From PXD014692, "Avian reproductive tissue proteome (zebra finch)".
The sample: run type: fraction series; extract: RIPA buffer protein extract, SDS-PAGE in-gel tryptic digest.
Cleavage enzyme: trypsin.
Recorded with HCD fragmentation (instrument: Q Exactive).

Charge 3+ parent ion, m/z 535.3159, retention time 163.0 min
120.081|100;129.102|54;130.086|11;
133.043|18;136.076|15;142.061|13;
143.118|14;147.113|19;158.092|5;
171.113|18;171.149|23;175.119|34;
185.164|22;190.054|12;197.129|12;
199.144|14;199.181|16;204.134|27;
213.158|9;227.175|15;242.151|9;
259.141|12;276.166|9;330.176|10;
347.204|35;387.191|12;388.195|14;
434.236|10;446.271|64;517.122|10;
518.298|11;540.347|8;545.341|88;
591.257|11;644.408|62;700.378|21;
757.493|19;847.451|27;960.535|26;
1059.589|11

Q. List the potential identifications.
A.
- KLLGQC(cam)FLVVVATR | secure, 99%

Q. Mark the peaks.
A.
  120.08 imm F
  133.04 imm C(cam)
  143.12 internal LG-CO
  158.09 y1-NH3
  171.11 internal LG
  171.15 internal VV-CO
  175.12 y1
  185.16 internal LV-CO
  199.14 internal VV
  199.18 internal LL-CO
  213.16 internal LV
  227.18 internal LL
  259.14 y2-NH3
  276.17 y2
  330.18 y3-NH3
  347.20 y3
  446.27 y4
  540.35 b5
  545.34 y5
  644.41 y6
  700.38 b6
  757.49 y7
  847.45 b7
  960.54 b8
  1059.59 b9